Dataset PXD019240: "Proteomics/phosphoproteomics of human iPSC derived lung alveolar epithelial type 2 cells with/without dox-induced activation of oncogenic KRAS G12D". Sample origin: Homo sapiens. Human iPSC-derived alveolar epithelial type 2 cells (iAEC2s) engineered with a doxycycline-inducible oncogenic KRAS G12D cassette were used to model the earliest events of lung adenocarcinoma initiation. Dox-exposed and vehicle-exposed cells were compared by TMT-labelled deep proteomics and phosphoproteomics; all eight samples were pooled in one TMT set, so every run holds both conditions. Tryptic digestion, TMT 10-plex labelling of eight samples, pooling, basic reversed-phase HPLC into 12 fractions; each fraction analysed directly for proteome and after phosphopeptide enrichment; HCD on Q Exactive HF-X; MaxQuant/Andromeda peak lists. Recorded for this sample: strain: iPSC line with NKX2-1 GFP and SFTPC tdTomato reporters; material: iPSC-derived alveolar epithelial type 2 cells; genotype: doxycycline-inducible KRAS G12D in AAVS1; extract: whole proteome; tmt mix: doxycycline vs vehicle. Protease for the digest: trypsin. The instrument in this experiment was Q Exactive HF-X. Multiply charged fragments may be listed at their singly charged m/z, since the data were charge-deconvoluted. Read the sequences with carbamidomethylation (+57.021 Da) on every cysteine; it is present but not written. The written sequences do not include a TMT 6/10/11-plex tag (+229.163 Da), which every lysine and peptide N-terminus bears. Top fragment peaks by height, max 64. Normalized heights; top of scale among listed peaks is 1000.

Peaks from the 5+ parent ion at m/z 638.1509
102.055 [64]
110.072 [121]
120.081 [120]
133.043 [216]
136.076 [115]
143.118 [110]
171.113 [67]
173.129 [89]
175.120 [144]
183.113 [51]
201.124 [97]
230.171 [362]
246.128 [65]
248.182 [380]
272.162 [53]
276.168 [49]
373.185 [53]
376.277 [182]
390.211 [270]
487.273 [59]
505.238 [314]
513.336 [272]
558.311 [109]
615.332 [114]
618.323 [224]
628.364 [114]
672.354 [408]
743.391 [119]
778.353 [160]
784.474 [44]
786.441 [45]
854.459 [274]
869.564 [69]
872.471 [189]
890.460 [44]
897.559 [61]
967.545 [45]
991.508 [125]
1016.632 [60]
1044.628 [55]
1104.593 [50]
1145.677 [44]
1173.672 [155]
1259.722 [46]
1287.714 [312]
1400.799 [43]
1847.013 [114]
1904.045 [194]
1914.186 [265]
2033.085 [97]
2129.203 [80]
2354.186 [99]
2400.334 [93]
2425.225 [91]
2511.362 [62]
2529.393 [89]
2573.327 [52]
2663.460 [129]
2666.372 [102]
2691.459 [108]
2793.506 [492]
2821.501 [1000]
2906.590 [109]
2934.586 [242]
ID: EAGAGGLSIAVEGPSKAEITFDDHK
Confidence: 99%
Chemical formula: C132[13C]12H231N32[15N]3O45; Theoretical neutral mass: 3185.7177 Da; Mass error: +0.1 ppm; Explained intensity: 29%; Bonds covered: 12 of 24; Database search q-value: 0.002
Marked peaks:
  102.055 Imm-E
  110.072 Imm-H
  120.081 Imm-F
  230.171 tag ion
  272.162 internal SIA
  376.277 y1
  487.273 b3
  513.336 y2
  558.311 b4
  615.332 b5
  628.364 y3
  672.354 b6
  743.391 y4
  854.459 b8-H2O
  872.471 b8
  890.460 y5
  967.545 b9-H2O
  991.508 y6
  1104.593 y7